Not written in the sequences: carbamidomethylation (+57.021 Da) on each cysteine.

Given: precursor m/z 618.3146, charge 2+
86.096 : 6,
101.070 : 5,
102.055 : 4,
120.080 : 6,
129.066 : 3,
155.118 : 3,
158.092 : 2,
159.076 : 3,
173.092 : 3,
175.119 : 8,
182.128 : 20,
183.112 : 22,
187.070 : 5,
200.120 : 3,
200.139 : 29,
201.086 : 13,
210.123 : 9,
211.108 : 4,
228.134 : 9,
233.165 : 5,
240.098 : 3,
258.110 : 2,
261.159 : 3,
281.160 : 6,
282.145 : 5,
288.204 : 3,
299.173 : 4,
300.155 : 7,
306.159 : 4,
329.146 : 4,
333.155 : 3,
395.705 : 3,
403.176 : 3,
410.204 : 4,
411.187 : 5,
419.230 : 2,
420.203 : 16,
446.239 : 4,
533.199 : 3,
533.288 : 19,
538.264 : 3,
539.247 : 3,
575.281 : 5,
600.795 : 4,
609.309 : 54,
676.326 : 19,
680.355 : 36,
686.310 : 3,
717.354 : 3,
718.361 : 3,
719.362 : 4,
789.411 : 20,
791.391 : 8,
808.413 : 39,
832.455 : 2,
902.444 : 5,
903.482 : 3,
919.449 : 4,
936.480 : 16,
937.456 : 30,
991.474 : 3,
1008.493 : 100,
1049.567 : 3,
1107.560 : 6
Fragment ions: 175.119 y1 +R, 446.239 y4 +AEA, 575.281 y5 +E, 676.326 y6 +T, 789.411 y7 +L, 936.480 y8 +F, 1049.567 y9 +L, 187.070 b2 +GE, 300.155 b3 +L, 158.092 y1-NH3, 919.449 y8-NH3, 282.145 b3-H2O, 159.076 a2, 609.309 precursor-H2O²⁺, 86.096 Imm-L/I, 102.055 Imm-E, 120.080 Imm-F
Ranked matches: {"GELFLTEAEAR": 0.99}
Modified residues: none
Error: -3.8 ppm
Cleavages seen: 7 of 10
From protein: Bromo domain-containing protein (TGME49_264020, S8F219)
Organism: Toxoplasma gondii
Observed mass: 1234.615 Da

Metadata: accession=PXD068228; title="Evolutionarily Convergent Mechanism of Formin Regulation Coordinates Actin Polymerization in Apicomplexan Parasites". In terms of species, the sample is from Toxoplasma gondii ME49. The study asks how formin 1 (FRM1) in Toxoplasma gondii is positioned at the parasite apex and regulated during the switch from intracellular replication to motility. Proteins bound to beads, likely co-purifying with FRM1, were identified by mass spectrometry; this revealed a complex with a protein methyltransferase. Conditions of this sample: strain: ME49; extract: in-gel tryptic digest. The digest was prepared with trypsin. Instrument | Orbitrap Eclipse.